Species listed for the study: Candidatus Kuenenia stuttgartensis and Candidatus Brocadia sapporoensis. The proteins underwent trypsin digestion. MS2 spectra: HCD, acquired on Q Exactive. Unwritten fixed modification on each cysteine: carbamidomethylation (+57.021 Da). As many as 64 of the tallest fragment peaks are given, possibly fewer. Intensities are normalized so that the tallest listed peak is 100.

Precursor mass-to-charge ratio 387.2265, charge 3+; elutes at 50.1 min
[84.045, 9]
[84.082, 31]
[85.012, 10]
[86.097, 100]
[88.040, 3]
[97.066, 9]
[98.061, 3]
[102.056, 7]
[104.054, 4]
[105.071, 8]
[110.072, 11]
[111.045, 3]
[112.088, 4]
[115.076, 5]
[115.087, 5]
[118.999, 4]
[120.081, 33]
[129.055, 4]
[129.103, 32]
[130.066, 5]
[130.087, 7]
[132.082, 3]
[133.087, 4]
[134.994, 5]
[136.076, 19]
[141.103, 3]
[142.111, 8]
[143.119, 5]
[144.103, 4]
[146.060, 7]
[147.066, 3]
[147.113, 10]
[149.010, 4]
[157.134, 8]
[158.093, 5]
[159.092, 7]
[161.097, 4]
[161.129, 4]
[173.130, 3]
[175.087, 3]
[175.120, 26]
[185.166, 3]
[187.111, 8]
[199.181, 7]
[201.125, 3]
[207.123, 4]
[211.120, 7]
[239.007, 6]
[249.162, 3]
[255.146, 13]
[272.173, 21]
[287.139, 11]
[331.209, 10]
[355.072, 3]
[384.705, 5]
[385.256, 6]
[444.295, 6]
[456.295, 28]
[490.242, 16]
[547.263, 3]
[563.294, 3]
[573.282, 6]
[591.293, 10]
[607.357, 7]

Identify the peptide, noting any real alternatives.
ARFDTLAIPR [confident, 99%]

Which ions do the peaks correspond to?
86.097: imm(L/I), 88.040: imm(D), 112.088: imm(R-NH3), 120.081: imm(F), 158.093: y(1)-NH3, 175.120: y(1), 211.120: b(2)-NH3, 255.146: y(2)-NH3, 272.173: y(2), 385.256: y(3), 456.295: y(4), 490.242: b(4), 563.294: a(5), 573.282: b(5)-H2O, 591.293: b(5)

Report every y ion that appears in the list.
y1, y2, y3 and y4.